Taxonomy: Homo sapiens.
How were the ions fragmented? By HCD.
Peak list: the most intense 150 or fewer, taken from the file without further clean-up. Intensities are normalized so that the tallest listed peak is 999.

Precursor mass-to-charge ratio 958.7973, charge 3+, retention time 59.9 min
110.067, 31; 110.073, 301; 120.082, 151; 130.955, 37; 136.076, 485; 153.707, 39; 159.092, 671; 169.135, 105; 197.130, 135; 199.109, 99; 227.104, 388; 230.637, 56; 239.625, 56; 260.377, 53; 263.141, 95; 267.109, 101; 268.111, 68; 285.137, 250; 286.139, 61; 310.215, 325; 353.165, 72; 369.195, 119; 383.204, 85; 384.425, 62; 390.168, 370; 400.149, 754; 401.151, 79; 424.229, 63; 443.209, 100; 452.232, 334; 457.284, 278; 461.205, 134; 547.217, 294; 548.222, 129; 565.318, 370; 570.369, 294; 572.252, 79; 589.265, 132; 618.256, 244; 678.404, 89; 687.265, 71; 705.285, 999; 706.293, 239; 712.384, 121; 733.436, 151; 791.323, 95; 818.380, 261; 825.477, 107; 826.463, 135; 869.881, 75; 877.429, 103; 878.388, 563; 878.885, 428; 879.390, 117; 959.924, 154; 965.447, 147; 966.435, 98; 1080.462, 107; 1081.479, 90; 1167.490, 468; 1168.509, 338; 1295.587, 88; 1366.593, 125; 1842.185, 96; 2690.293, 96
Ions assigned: Imm-H (110.073), Imm-F (120.082), Imm-Y (136.076), Imm-W (159.092), int. PV-CO (169.135), int. PV (197.130), int. PE-CO (199.109), int. PE (227.104), int. HE (267.109), int. FH (285.137), int. FH isotope (286.139), int. PVL (310.215), b3-H2O (369.195), int. YPE (390.168), y3 (400.149), y3 isotope (401.151), int. FLY (424.229), int. SAFH (443.209), int. PVLF (457.284), int. PEYA (461.205), y4 (547.217), y4 isotope (548.222), b5-H2O (565.318), int. PVLFL (570.369), int. PEYAQ (589.265), y5 (618.256), b6-H2O (678.404), y6-H2O (687.265), y6 (705.285), y6 isotope (706.293), int. PVLFLY (733.436), y7 (818.380), b7-H2O (825.477), y15-NH3++ (869.881), y15++ (878.388), y15++ isotope (878.885), y15++ 2nd isotope (879.390), y8 (965.447), y9 (1080.462), y18-NH3++ (1081.479), y10 (1167.490), y12 (1366.593)
Likeliest peptide: LSWPVLFLYPEYAQSDFISAFHED (90%)
Elemental formula: C139H188N28O39
Precursor mass error: +3.9 ppm
Matched intensity: 81%
Source protein: Tetratricopeptide repeat protein 4 (TTC4, O95801)
Location: 274-297
Protein's organism: Homo sapiens
Order taken from the database: L1-Y9, P10-Y12, A13-Q14, H22-D24